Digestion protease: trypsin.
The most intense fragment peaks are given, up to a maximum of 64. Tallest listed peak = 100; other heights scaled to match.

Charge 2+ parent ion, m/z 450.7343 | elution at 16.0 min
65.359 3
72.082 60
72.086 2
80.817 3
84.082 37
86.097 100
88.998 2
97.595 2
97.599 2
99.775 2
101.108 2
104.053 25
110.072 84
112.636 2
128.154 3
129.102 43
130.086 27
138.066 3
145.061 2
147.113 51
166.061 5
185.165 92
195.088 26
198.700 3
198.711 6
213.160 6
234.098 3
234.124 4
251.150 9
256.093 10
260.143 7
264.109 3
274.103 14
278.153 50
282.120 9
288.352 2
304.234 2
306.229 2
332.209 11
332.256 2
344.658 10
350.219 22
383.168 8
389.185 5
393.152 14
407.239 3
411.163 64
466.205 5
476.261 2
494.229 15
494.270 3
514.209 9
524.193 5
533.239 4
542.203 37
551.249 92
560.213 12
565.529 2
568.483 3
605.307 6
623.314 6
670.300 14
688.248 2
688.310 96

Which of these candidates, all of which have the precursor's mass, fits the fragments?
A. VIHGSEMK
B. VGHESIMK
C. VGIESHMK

A, VIHGSEMK.

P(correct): 99%
Assigned peaks: {"72.08": "imm(V)", "84.08": "imm(K-NH3)", "86.10": "imm(L/I)", "101.11": "imm(K)", "104.05": "imm(M)", "110.07": "imm(H)", "129.10": "y1-H2O", "130.09": "y1-NH3", "145.06": "GS internal", "147.11": "y1", "185.17": "a2", "195.09": "HG internal", "213.16": "b2", "251.15": "IH internal", "256.09": "GSE-H2O internal", "260.14": "y2-H2O", "264.11": "HGS-H2O internal", "274.10": "GSE internal", "278.15": "y2", "282.12": "HGS internal", "332.21": "b3-H2O", "344.66": "y6++", "350.22": "b3", "389.19": "y3-H2O", "407.24": "b4", "411.16": "HGSE internal", "476.26": "b5-H2O", "494.23": "y4", "494.27": "b5", "533.24": "y5-H2O", "551.25": "y5", "605.31": "b6-H2O", "623.31": "b6", "670.30": "y6-H2O", "688.31": "y6"}